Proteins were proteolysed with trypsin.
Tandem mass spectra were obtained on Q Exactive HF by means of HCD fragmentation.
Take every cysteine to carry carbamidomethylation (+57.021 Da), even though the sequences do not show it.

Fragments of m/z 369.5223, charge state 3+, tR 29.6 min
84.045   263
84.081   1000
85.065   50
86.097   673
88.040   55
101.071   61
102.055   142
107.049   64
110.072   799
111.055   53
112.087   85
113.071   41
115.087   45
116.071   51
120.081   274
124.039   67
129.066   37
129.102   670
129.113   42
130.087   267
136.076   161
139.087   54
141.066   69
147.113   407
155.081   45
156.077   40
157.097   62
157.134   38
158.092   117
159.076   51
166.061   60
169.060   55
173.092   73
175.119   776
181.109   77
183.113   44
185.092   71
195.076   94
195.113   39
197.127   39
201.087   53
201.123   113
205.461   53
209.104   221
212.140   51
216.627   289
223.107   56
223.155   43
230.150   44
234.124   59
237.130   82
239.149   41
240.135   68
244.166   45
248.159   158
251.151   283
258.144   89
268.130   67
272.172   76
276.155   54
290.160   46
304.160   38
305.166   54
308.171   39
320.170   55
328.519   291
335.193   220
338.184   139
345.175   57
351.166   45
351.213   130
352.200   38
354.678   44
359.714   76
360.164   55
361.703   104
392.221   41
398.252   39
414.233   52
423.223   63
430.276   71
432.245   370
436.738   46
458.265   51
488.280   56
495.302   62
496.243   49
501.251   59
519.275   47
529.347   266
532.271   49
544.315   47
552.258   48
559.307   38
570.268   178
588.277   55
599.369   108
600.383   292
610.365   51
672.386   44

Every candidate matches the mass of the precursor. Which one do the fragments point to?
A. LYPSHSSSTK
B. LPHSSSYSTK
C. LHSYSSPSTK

Answer: C, LHSYSSPSTK. Matches (b and y ions) = 3 for A, 3 for B and 10 for C.

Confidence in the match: 0.99
Fragment annotation: [(84.081, "imm(K-NH3)"), (86.097, "imm(L/I)"), (110.072, "imm(H)"), (116.071, "y2-NH3++"), (129.102, "y1-H2O"), (130.087, "y1-NH3"), (136.076, "imm(Y)"), (147.113, "y1"), (216.627, "y4++"), (223.155, "a2"), (230.150, "y2-H2O"), (248.159, "y2"), (251.151, "b2"), (320.170, "b3-H2O"), (335.193, "y3"), (338.184, "b3"), (414.233, "y4-H2O"), (432.245, "y4"), (501.251, "b4"), (519.275, "y5"), (570.268, "b5-H2O"), (588.277, "b5")]